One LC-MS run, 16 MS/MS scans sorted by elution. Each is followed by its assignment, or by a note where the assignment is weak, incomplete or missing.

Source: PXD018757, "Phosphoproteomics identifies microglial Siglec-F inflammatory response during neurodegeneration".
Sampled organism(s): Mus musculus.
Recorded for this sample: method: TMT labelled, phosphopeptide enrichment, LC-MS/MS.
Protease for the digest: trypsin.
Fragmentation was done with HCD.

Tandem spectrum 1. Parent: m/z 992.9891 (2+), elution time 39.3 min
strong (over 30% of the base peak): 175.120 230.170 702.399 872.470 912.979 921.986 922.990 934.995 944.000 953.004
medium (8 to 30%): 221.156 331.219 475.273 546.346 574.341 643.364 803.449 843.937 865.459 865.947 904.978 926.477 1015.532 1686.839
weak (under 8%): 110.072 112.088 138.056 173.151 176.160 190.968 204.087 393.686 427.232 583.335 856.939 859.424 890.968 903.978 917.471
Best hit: [TMT6plex]-TGSVQTS[Phospho]PSSTPGTGRR
Conf.: 0.70
Close rivals: [TMT6plex]-TGSVQTSPSST[Phospho]PGTGRR, 0.15; [TMT6plex]-TGSVQTSPSS[Phospho]TPGTGRR, 0.05; [TMT6plex]-TGSVQTSPS[Phospho]STPGTGRR, 0.05
These differ only in where the modification sits.
Organism: Mus musculus
Peak annotations (best match): [(175.12, "y1+"), (643.36, "y6+"), (1015.53, "y10+"), (331.22, "b1+"), (475.27, "b3+"), (574.34, "b4+"), (702.40, "b5+"), (803.45, "b6+"), (872.47, "b7-H3PO4+"), (856.94, "b16-H3PO4++"), (546.35, "a4+"), (944.00, "precursor-H3PO4++"), (112.09, "imm R-NH3"), (230.17, "whole tag")]

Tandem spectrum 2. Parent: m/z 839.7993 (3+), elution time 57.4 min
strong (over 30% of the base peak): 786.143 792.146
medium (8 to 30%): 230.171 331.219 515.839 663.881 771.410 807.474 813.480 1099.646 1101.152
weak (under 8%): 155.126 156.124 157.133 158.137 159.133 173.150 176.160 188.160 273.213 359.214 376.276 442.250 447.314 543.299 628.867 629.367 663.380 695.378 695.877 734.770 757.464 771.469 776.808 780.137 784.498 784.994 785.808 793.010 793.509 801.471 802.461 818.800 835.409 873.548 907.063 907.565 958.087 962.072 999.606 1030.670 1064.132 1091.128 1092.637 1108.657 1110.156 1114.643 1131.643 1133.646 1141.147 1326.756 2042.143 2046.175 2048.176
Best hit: [TMT6plex]-EM[Oxidation]TLDQK[TMT6plex]S[Phospho]PEK[TMT6plex]AK[TMT6plex]
Conf.: 0.90
Precursor error: +1.1 ppm
Bond coverage: 5 of 12
Organism: Mus musculus
Peak annotations: [(376.28, "y1+"), (447.31, "y2+"), (1030.67, "y5+"), (515.84, "y5++"), (359.21, "b1+"), (835.41, "b5+"), (793.01, "y8-H3PO4++"), (907.06, "y10-H3PO4++"), (442.25, "b2-CH4SO+"), (543.30, "b3-CH4SO+"), (771.41, "b5-CH4SO+"), (695.38, "b8-H3PO4++"), (331.22, "a1+"), (230.17, "whole tag"), (793.51, "y8-H3PO4++ M+1")]

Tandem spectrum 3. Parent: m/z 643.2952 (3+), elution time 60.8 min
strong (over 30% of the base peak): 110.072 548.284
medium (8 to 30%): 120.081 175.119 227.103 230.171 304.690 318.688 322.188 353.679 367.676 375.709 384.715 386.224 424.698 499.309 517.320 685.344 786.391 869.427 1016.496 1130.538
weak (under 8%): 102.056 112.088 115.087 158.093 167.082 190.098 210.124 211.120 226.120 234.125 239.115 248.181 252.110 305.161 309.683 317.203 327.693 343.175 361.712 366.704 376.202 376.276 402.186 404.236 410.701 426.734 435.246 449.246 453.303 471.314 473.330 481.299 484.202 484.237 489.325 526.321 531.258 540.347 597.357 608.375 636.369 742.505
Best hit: [TMT6plex]-SS[Phospho]IHNFM[Oxidation]THPEFR
Conf.: 0.90
Close rivals: [TMT6plex]-S[Phospho]SIHNFM[Oxidation]THPEFR, 0.05
These differ only in where the modification sits.
Precursor error: -0.7 ppm
Bond coverage: 10 of 12
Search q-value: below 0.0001
Organism: Mus musculus
Peak annotations (best match): [(175.12, "y1+"), (322.19, "y2+"), (226.12, "y3++"), (548.28, "y4+"), (685.34, "y5+"), (343.18, "y5++"), (786.39, "y6+"), (317.20, "b1+"), (484.20, "b2+"), (367.68, "b4++"), (424.70, "b5++"), (158.09, "y1-NH3+"), (305.16, "y2-NH3+"), (531.26, "y4-NH3+"), (869.43, "y7-CH4SO+"), (1016.50, "y8-CH4SO+"), (1130.54, "y9-CH4SO+"), (386.22, "b2-H3PO4+"), (499.31, "b3-H3PO4+"), (636.37, "b4-H3PO4+"), (318.69, "b4-H3PO4++"), (375.71, "b5-H3PO4++"), (449.25, "b6-H3PO4++"), (211.12, "int. TH-CO"), (227.10, "int. PE"), (239.12, "int. TH"), (252.11, "int. HN"), (102.06, "imm E"), (110.07, "imm H"), (112.09, "imm R-NH3"), (120.08, "imm F"), (230.17, "whole tag")]

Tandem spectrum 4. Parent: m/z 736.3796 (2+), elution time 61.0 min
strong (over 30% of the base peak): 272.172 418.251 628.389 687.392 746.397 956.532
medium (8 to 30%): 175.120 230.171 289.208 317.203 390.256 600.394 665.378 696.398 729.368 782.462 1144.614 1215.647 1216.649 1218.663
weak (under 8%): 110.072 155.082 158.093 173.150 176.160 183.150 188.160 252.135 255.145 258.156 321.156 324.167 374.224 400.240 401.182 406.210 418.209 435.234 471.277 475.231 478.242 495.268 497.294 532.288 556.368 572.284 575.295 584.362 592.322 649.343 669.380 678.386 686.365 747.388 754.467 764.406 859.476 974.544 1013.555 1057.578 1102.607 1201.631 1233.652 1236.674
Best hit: [TMT6plex]-STPLPGPPGS[Phospho]PR
Conf.: 0.99
Precursor error: +0.8 ppm
Bond coverage: 6 of 11
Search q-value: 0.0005
Organism: Mus musculus
Peak annotations: [(175.12, "y1+"), (272.17, "y2+"), (317.20, "b1+"), (418.25, "b2+"), (628.39, "b4+"), (782.46, "b6+"), (158.09, "y1-NH3+"), (255.15, "y2-NH3+"), (495.27, "y5-H3PO4+"), (592.32, "y6-H3PO4+"), (649.34, "y7-H3PO4+"), (746.40, "y8-H3PO4+"), (859.48, "y9-H3PO4+"), (956.53, "y10-H3PO4+"), (1057.58, "y11-H3PO4+"), (400.24, "b2-H2O+"), (497.29, "b3-H2O+"), (1102.61, "b10-H3PO4+"), (289.21, "a1+"), (390.26, "a2+"), (600.39, "a4+"), (754.47, "a6+"), (687.39, "precursor-H3PO4++"), (155.08, "int. PG"), (252.14, "int. PGP"), (406.21, "int. PGPPG"), (230.17, "whole tag")]

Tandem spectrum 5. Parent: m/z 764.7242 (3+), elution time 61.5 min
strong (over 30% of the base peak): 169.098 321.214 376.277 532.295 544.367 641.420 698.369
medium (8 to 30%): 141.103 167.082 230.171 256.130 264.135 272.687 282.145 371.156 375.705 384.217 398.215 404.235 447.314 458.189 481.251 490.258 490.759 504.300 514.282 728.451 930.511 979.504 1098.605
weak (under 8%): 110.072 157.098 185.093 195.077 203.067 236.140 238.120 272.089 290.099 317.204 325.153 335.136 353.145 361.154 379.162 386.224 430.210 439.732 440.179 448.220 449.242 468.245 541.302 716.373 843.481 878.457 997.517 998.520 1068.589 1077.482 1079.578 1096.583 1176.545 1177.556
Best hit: [TMT6plex]-SSQPS[Phospho]PTTVPASDSPPAK[TMT6plex]
Conf.: 0.95
Precursor error: +2.4 ppm
Bond coverage: 11 of 17
Organism: Mus musculus
Peak annotations: [(376.28, "y1+"), (447.31, "y2+"), (544.37, "y3+"), (272.69, "y3++"), (641.42, "y4+"), (321.21, "y4++"), (728.45, "y5+"), (843.48, "y6+"), (930.51, "y7+"), (1098.61, "y9+"), (317.20, "b1+"), (404.24, "b2+"), (532.30, "b3+"), (386.22, "b2-H2O+"), (514.28, "b3-H2O+"), (698.37, "b5-H3PO4+"), (997.52, "b8-H3PO4+"), (1077.48, "b8-H2O+"), (1096.58, "b9-H3PO4+"), (1176.55, "b9-H2O+"), (504.30, "a3+"), (141.10, "int. PA-CO"), (157.10, "int. SP-CO"), (167.08, "int. SP-H2O"), (169.10, "int. PA"), (185.09, "int. SP"), (203.07, "int. SD"), (238.12, "int. PAS-H2O"), (256.13, "int. PAS"), (264.14, "int. SPP-H2O"), (272.09, "int. SDS-H2O"), (282.15, "int. SPP"), (290.10, "int. SDS"), (371.16, "int. PASD"), (458.19, "int. PASDS"), (230.17, "whole tag"), (998.52, "b8-H3PO4+ M+1"), (1177.56, "b9-H2O+ M+1")]

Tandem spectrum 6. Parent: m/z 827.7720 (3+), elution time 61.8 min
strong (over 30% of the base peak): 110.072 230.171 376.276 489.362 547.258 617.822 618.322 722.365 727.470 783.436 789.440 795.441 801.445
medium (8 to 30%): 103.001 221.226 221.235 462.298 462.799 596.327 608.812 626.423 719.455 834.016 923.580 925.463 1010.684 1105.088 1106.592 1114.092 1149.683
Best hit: [TMT6plex]-SDDSK[TMT6plex]SSS[Phospho]PEPVTHLK[TMT6plex]
Conf.: 0.50
Close rivals: [TMT6plex]-SDDSK[TMT6plex]SS[Phospho]SPEPVTHLK[TMT6plex], 0.15; [TMT6plex]-SDDS[Phospho]K[TMT6plex]SSSPEPVTHLK[TMT6plex], 0.15; [TMT6plex]-SDDSK[TMT6plex]S[Phospho]SSPEPVTHLK[TMT6plex], 0.10
These differ only in where the modification sits.
Organism: Mus musculus
Peak annotations (best match): [(376.28, "y1+"), (489.36, "y2+"), (626.42, "y3+"), (727.47, "y4+"), (923.58, "y6+"), (462.30, "y6++"), (1149.68, "y8+"), (722.37, "y15+++"), (547.26, "b3+"), (617.82, "b8-H3PO4++"), (110.07, "imm H"), (230.17, "whole tag")]

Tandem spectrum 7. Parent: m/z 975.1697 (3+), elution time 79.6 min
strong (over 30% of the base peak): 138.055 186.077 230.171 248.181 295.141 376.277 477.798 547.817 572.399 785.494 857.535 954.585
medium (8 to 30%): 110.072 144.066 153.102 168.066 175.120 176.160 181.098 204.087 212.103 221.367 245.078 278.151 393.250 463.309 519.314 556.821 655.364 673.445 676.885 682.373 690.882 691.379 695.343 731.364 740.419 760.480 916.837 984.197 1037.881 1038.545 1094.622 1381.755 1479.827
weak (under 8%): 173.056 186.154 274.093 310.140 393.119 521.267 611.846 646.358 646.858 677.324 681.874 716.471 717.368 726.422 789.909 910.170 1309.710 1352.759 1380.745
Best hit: [TMT6plex]-EK[TMT6plex]S[Phospho]PPDQSAVPNT[Phospho]PPSTPVK[TMT6plex]
Conf.: 0.99
Precursor error: +4.2 ppm
Bond coverage: 7 of 19
Organism: Mus musculus
Peak annotations: [(376.28, "y1+"), (572.40, "y3+"), (673.45, "y4+"), (760.48, "y5+"), (857.54, "y6+"), (954.59, "y7+"), (477.80, "y7++"), (716.47, "b2+"), (519.31, "y8-H3PO4++"), (785.49, "b3-H3PO4+"), (393.25, "b3-H3PO4++"), (1094.62, "b6-H3PO4+"), (547.82, "b6-H3PO4++"), (611.85, "b7-H3PO4++"), (1309.71, "b8-H3PO4+"), (655.36, "b8-H3PO4++"), (695.34, "b8-H2O++"), (1380.75, "b9-H3PO4+"), (690.88, "b9-H3PO4++"), (731.36, "b9-NH3++"), (1479.83, "b10-H3PO4+"), (740.42, "b10-H3PO4++"), (212.10, "int. PN"), (310.14, "int. PPD"), (393.12, "int. PNT[Phospho]"), (230.17, "whole tag"), (691.38, "b9-H3PO4++ M+1")]

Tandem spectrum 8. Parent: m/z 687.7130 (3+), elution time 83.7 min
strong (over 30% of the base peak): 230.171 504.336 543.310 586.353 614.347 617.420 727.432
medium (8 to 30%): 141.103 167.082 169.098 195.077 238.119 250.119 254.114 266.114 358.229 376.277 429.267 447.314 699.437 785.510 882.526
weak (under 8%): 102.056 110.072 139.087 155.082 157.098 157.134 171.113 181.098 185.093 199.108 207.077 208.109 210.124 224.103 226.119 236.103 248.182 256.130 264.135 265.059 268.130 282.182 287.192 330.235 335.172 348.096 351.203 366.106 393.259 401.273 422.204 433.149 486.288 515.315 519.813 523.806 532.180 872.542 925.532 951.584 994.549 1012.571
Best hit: [TMT6plex]-GAAGGALPTS[Phospho]PSPALGAK[TMT6plex]
Conf.: 0.75
Close rivals: [TMT6plex]-GAAGGALPTSPS[Phospho]PALGAK[TMT6plex], 0.25
These differ only in where the modification sits.
Organism: Mus musculus
Peak annotations (best match): [(376.28, "y1+"), (447.31, "y2+"), (504.34, "y3+"), (617.42, "y4+"), (785.51, "y6+"), (393.26, "y6++"), (872.54, "y7+"), (287.19, "b1+"), (358.23, "b2+"), (429.27, "b3+"), (486.29, "b4+"), (543.31, "b5+"), (614.35, "b6+"), (727.43, "b7+"), (925.53, "b9+"), (951.58, "y8-H2O+"), (519.81, "y9-H3PO4++"), (994.55, "b10-H3PO4+"), (330.24, "a2+"), (401.27, "a3+"), (515.32, "a5+"), (586.35, "a6+"), (699.44, "a7+"), (141.10, "int. PA-CO"), (157.10, "int. PS-CO"), (167.08, "int. PS-H2O"), (169.10, "int. PA"), (171.11, "int. LG"), (181.10, "int. PT-H2O"), (185.09, "int. PS"), (199.11, "int. PT"), (238.12, "int. SPA-H2O"), (256.13, "int. SPA"), (265.06, "int. S[Phospho]P"), (282.18, "int. ALP"), (348.10, "int. PTS[Phospho]-H2O"), (366.11, "int. PTS[Phospho]"), (230.17, "whole tag")]

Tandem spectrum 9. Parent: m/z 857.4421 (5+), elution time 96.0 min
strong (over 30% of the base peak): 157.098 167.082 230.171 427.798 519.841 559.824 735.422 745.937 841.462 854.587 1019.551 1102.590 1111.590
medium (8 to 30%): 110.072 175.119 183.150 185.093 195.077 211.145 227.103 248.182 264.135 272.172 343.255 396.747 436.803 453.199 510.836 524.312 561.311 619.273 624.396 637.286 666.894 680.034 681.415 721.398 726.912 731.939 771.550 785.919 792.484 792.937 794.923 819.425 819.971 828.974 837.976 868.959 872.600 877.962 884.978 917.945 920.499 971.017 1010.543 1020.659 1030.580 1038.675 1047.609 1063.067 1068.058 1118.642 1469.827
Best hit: [TMT6plex]-IAK[TMT6plex]TPS[Phospho]PPEEPS[Phospho]PLPSPTASPNHTLAPASPAPVRPR
Conf.: 0.30
Close rivals: [TMT6plex]-IAK[TMT6plex]TPS[Phospho]PPEEPSPLPS[Phospho]PTASPNHTLAPASPAPVRPR, 0.25; [TMT6plex]-IAK[TMT6plex]TPS[Phospho]PPEEPSPLPSPTAS[Phospho]PNHTLAPASPAPVRPR, 0.25; other, 0.20
These differ only in where the modification sits.
Peak annotations (best match): [(175.12, "y1+"), (272.17, "y2+"), (624.40, "y5+"), (792.48, "y7+"), (396.75, "y7++"), (1047.61, "y10+"), (524.31, "y10++"), (1118.64, "y11+"), (559.82, "y11++"), (666.89, "y13++"), (1469.83, "y14+"), (735.42, "y14++"), (343.26, "b1+"), (771.55, "b3+"), (872.60, "b4+"), (436.80, "b4++"), (794.92, "b10++"), (1030.58, "y10-NH3+"), (726.91, "y14-NH3++"), (1010.54, "y20-NH3++"), (1102.59, "y22-NH3++"), (854.59, "b4-H2O+"), (427.80, "b4-H2O++"), (1038.68, "b6-H3PO4+"), (519.84, "b6-H3PO4++"), (681.42, "b9-H3PO4++"), (721.40, "b9-H2O++"), (745.94, "b10-H3PO4++"), (785.92, "b10-H2O++"), (877.96, "b12-H3PO4++"), (917.95, "b12-H2O++"), (157.10, "int. PS-CO"), (167.08, "int. PS-H2O"), (183.15, "int. PL-CO"), (185.09, "int. PS"), (211.15, "int. PL"), (227.10, "int. PE"), (453.20, "int. PPEE"), (110.07, "imm H"), (230.17, "whole tag")]

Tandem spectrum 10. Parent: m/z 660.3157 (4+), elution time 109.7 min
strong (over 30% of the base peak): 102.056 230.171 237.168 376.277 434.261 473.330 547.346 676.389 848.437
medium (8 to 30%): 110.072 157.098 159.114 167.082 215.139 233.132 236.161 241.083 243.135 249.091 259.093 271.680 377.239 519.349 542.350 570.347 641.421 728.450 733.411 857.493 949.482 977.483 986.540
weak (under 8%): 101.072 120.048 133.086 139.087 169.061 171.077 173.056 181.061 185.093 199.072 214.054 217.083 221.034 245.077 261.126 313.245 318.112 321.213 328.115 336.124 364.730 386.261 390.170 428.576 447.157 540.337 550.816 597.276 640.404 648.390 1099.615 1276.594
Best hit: [TMT6plex]-FGLEGDEESTM[Oxidation]LEESVS[Phospho]PK[TMT6plex]
Conf.: 0.99
Precursor error: +6.2 ppm
Bond coverage: 9 of 18
Organism: Mus musculus
Peak annotations: [(376.28, "y1+"), (473.33, "y2+"), (237.17, "y2++"), (377.24, "b1+"), (434.26, "b2+"), (547.35, "b3+"), (676.39, "b4+"), (733.41, "b5+"), (848.44, "b6+"), (977.48, "b7+"), (542.35, "y3-H3PO4+"), (271.68, "y3-H3PO4++"), (641.42, "y4-H3PO4+"), (321.21, "y4-H3PO4++"), (728.45, "y5-H3PO4+"), (364.73, "y5-H3PO4++"), (857.49, "y6-H3PO4+"), (986.54, "y7-H3PO4+"), (1099.62, "y8-H3PO4+"), (1276.59, "b10-H2O+"), (519.35, "a3+"), (648.39, "a4+"), (949.48, "a7+"), (173.06, "int. GD"), (199.07, "int. ES-H2O"), (215.14, "int. LE-CO"), (217.08, "int. ES"), (233.13, "int. M[Oxidation]L-CO"), (241.08, "int. EE-H2O"), (243.14, "int. LE"), (245.08, "int. DE"), (249.09, "int. TM[Oxidation]"), (259.09, "int. EE"), (261.13, "int. M[Oxidation]L"), (318.11, "int. STM[Oxidation]-H2O"), (336.12, "int. STM[Oxidation]"), (390.17, "int. M[Oxidation]LE"), (102.06, "imm E"), (230.17, "whole tag")]

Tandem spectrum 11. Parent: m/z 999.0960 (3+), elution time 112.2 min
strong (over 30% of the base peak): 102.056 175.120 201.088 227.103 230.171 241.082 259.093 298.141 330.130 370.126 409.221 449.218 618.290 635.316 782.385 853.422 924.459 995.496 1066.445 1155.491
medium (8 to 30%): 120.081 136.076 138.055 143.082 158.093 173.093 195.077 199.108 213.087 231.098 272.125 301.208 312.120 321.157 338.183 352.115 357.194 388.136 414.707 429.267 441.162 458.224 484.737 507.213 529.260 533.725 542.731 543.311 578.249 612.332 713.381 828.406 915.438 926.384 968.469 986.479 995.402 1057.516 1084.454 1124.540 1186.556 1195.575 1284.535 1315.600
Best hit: [TMT6plex]-AQNS[Phospho]TDSAAEEEEEAEAAAFPEAYR
Conf.: 0.90
Close rivals: [TMT6plex]-AQNST[Phospho]DSAAEEEEEAEAAAFPEAYR, 0.10
These differ only in where the modification sits.
Precursor error: +1.8 ppm
Bond coverage: 17 of 24
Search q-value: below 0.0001
Organism: Mus musculus
Peak annotations (best match): [(175.12, "y1+"), (338.18, "y2+"), (409.22, "y3+"), (635.32, "y5+"), (782.39, "y6+"), (853.42, "y7+"), (924.46, "y8+"), (995.50, "y9+"), (1124.54, "y10+"), (1195.58, "y11+"), (301.21, "b1+"), (429.27, "b2+"), (543.31, "b3+"), (926.38, "b6+"), (1084.45, "b8+"), (1155.49, "b9+"), (1284.54, "b10+"), (158.09, "y1-NH3+"), (321.16, "y2-NH3+"), (618.29, "y5-NH3+"), (612.33, "b4-H3PO4+"), (713.38, "b5-H3PO4+"), (828.41, "b6-H3PO4+"), (915.44, "b7-H3PO4+"), (995.40, "b7-H2O+"), (986.48, "b8-H3PO4+"), (1066.45, "b8-H2O+"), (1057.52, "b9-H3PO4+"), (1186.56, "b10-H3PO4+"), (1315.60, "b11-H3PO4+"), (143.08, "int. AA"), (173.09, "int. AE-CO"), (199.11, "int. PE-CO"), (201.09, "int. AE"), (227.10, "int. PE"), (231.10, "int. EE-CO"), (241.08, "int. EE-H2O"), (259.09, "int. EE"), (272.13, "int. AAE"), (298.14, "int. PEA"), (312.12, "int. AEE-H2O"), (330.13, "int. AEE"), (370.13, "int. EEE-H2O"), (388.14, "int. EEE"), (102.06, "imm E"), (120.08, "imm F"), (136.08, "imm Y"), (230.17, "whole tag")]

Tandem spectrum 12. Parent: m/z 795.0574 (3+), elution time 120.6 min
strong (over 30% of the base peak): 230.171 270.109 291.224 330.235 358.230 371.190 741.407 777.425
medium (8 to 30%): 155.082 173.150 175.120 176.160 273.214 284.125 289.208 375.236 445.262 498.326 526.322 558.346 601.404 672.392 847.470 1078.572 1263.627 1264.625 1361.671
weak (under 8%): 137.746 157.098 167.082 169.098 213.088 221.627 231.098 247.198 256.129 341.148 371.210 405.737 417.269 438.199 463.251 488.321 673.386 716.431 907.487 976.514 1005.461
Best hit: [TMT6plex]-QSLNS[Phospho]PSPGETEMDLLVTR
Conf.: 0.98
Precursor error: +6.8 ppm
Bond coverage: 12 of 18
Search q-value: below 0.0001
Peak annotations: [(175.12, "y1+"), (375.24, "y3+"), (488.32, "y4+"), (601.40, "y5+"), (716.43, "y6+"), (847.47, "y7+"), (976.51, "y8+"), (1263.63, "y11+"), (358.23, "b1+"), (445.26, "b2+"), (558.35, "b3+"), (672.39, "b4+"), (741.41, "b5-H3PO4+"), (1005.46, "b7-H2O+"), (330.24, "a1+"), (417.27, "a2+"), (155.08, "int. PG"), (213.09, "int. ET-H2O"), (231.10, "int. ET"), (284.13, "int. PGE"), (230.17, "whole tag"), (1264.63, "y11+ M+1")]

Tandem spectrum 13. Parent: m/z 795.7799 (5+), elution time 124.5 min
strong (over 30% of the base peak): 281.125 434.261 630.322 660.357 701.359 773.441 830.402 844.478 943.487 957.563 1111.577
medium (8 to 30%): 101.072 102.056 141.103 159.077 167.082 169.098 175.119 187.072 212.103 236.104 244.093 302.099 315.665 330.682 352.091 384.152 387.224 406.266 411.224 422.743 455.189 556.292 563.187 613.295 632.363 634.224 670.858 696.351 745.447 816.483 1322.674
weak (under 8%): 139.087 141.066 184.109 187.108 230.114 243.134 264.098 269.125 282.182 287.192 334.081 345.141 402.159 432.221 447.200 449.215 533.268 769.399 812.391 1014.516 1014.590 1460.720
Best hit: [TMT6plex]-GFPELALGTQDAGSEGAADDVAPSS[Phospho]PNPALEAPTQER
Conf.: 0.65
Close rivals: [TMT6plex]-GFPELALGT[Phospho]QDAGSEGAADDVAPSSPNPALEAPTQER, 0.25
These differ only in where the modification sits.
Peak annotations (best match): [(175.12, "y1+"), (432.22, "y3+"), (533.27, "y4+"), (630.32, "y5+"), (315.67, "y5++"), (701.36, "y6+"), (830.40, "y7+"), (943.49, "y8+"), (1014.52, "y9+"), (1111.58, "y10+"), (556.29, "y10++"), (1322.67, "y12+"), (287.19, "b1+"), (434.26, "b2+"), (660.36, "b4+"), (773.44, "b5+"), (844.48, "b6+"), (957.56, "b7+"), (1014.59, "b8+"), (613.30, "y5-NH3+"), (812.39, "y7-H2O+"), (696.35, "y13-H3PO4++"), (406.27, "a2+"), (632.36, "a4+"), (745.45, "a5+"), (816.48, "a6+"), (141.07, "int. GT-H2O"), (141.10, "int. AP-CO"), (159.08, "int. GT"), (169.10, "int. AP"), (184.11, "int. PN-CO"), (187.07, "int. DA"), (212.10, "int. PN"), (230.11, "int. TQ"), (243.13, "int. EL"), (244.09, "int. QD"), (282.18, "int. PAL"), (302.10, "int. ADD"), (334.08, "int. PSS[Phospho]-H2O"), (345.14, "int. TQD"), (352.09, "int. PSS[Phospho]"), (411.22, "int. PELA"), (563.19, "int. PSS[Phospho]PN"), (101.07, "imm Q"), (102.06, "imm E")]

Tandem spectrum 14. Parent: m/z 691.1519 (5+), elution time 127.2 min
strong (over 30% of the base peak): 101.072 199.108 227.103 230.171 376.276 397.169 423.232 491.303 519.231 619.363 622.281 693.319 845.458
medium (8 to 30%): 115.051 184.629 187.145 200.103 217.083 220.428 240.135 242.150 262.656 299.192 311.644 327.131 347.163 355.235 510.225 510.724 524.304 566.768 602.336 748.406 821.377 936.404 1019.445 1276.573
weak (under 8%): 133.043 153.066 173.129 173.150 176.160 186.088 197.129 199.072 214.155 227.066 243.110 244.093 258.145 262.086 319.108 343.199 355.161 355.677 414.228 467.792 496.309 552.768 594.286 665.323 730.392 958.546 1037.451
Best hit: [TMT6plex]-S[Phospho]PQAQDTLGSLAGGQTGC[Carbamidomethyl]TIQLLPEQDK[TMT6plex]
Conf.: 0.90
Precursor error: +3.6 ppm
Bond coverage: 12 of 27
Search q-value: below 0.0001
Organism: Mus musculus
Peak annotations: [(376.28, "y1+"), (491.30, "y2+"), (619.36, "y3+"), (748.41, "y4+"), (845.46, "y5+"), (423.23, "y5++"), (958.55, "y6+"), (397.17, "b1+"), (622.28, "b3+"), (693.32, "b4+"), (821.38, "b5+"), (936.40, "b6+"), (1037.45, "b7+"), (602.34, "y3-NH3+"), (730.39, "y4-H2O+"), (414.23, "y5-H2O++"), (524.30, "b3-H3PO4+"), (1019.45, "b7-H2O+"), (1276.57, "b10-H2O+"), (594.29, "a3+"), (665.32, "a4+"), (115.05, "int. GG"), (186.09, "int. GQ"), (199.07, "int. DT-H2O"), (199.11, "int. PE-CO"), (200.10, "int. QA"), (214.16, "int. IQ-CO"), (217.08, "int. DT"), (227.10, "int. PE"), (240.14, "int. LGS-H2O"), (242.15, "int. IQ"), (243.11, "int. GGQ"), (244.09, "int. QD"), (258.15, "int. LGS"), (262.09, "int. C[Carbamidomethyl]T"), (319.11, "int. TGC[Carbamidomethyl]"), (343.20, "int. TIQ"), (355.16, "int. PEQ"), (355.24, "int. IQL"), (101.07, "imm Q"), (133.04, "imm C(cam)"), (230.17, "whole tag")]

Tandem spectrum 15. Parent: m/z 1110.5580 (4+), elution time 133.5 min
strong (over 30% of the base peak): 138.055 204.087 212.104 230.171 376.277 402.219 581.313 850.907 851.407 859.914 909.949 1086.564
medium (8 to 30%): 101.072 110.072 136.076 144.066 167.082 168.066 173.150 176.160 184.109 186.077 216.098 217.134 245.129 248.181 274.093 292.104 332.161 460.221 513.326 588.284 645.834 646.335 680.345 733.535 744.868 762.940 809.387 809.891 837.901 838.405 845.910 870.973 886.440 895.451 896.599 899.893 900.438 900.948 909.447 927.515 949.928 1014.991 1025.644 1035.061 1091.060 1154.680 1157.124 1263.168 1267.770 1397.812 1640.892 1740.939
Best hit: [TMT6plex]-GDADTK[TMT6plex]DES[Phospho]EETVPNPFSQLTDQELEEYK[TMT6plex]K[TMT6plex]
Conf.: 0.98
Precursor error: +6.0 ppm
Bond coverage: 15 of 29
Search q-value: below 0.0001
Organism: Mus musculus
Peak annotations: [(376.28, "y1+"), (733.54, "y2+"), (896.60, "y3+"), (1025.64, "y4+"), (513.33, "y4++"), (1154.68, "y5+"), (1267.77, "y6+"), (762.94, "y8++"), (1740.94, "y10+"), (870.97, "y10++"), (927.52, "y11++"), (1035.06, "y13++"), (1157.12, "y15++"), (402.22, "b2+"), (588.28, "b4+"), (581.31, "b7++"), (645.83, "b8++"), (680.35, "b9-H3PO4++"), (744.87, "b10-H3PO4++"), (809.39, "b11-H3PO4++"), (859.91, "b12-H3PO4++"), (899.89, "b12-H2O++"), (909.45, "b13-H3PO4++"), (949.93, "b13-NH3++"), (1014.99, "b15-H3PO4++"), (332.16, "int. PFS"), (460.22, "int. PFSQ"), (101.07, "imm Q"), (136.08, "imm Y"), (230.17, "whole tag"), (646.34, "b8++ M+1"), (809.89, "b11-H3PO4++ M+1"), (909.95, "b13-H3PO4++ M+1")]

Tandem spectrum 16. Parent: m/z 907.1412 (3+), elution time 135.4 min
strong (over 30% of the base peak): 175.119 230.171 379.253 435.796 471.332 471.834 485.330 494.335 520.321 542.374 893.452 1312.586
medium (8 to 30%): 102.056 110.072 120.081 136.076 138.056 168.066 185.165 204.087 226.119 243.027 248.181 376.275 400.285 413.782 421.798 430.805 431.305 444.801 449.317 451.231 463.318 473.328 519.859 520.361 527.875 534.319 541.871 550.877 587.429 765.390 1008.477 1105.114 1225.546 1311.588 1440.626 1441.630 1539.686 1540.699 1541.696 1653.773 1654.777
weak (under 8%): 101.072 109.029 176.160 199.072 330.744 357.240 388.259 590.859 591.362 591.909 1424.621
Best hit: [TMT6plex]-K[TMT6plex]TS[Phospho]LVIVESTDDQSQVFER
Conf.: 0.90
Close rivals: [TMT6plex]-K[TMT6plex]T[Phospho]SLVIVESTDDQSQVFER, 0.10
These differ only in where the modification sits.
Precursor error: +5.0 ppm
Bond coverage: 10 of 18
Organism: Mus musculus
Peak annotations (best match): [(175.12, "y1+"), (451.23, "y3+"), (226.12, "y3++"), (765.39, "y6+"), (893.45, "y7+"), (1008.48, "y8+"), (1311.59, "y11+"), (1440.63, "y12+"), (1539.69, "y13+"), (587.43, "b1+"), (534.32, "b5++"), (590.86, "b6++"), (379.25, "b3-H3PO4++"), (435.80, "b4-H3PO4++"), (485.33, "b5-H3PO4++"), (541.87, "b6-H3PO4++"), (101.07, "imm Q"), (102.06, "imm E"), (120.08, "imm F"), (230.17, "whole tag"), (591.36, "b6++ M+1"), (1441.63, "y12+ M+1"), (1540.70, "y13+ M+1"), (1541.70, "y13+ M+2")]